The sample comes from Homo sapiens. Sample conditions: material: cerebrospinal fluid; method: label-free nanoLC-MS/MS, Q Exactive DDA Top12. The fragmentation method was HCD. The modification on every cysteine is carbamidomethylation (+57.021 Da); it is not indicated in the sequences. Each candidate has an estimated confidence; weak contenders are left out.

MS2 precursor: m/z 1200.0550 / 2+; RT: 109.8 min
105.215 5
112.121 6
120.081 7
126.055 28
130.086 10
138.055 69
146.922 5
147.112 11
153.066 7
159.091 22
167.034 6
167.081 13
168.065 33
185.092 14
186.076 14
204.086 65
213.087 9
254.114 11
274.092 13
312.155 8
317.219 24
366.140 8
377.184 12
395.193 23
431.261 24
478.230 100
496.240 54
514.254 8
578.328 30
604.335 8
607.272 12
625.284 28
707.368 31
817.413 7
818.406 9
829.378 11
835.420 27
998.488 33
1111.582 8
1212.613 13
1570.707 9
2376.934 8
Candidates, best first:
  (-17.03)-QLSTTEWNDETLYQEFNGLK (almost certain, 99%)
Elemental formula: C107H155N25O38 | Mass error: -0.4 ppm | Share of listed intensity explained: 47% | Backbone bonds with an ion: 12 of 19 | Organism: Homo sapiens | Stretches of unproven order: Q1-S3, E6-W7, N8-E10, G18-L19
Peaks accounted for: 120.08 Imm-F | 130.09 y1-NH3 | 147.11 y1 | 159.09 Imm-W | 312.16 b3 | 317.22 y3 | 395.19 b4-H2O | 431.26 y4 | 496.24 b5-H2O | 514.25 b5 | 578.33 y5 | 625.28 b6-H2O | 707.37 y6 | 817.41 y7-H2O | 818.41 y7-NH3 | 829.38 b7 | 835.42 y7 | 998.49 y8 | 1111.58 y9 | 1212.61 y10 | 1570.71 y13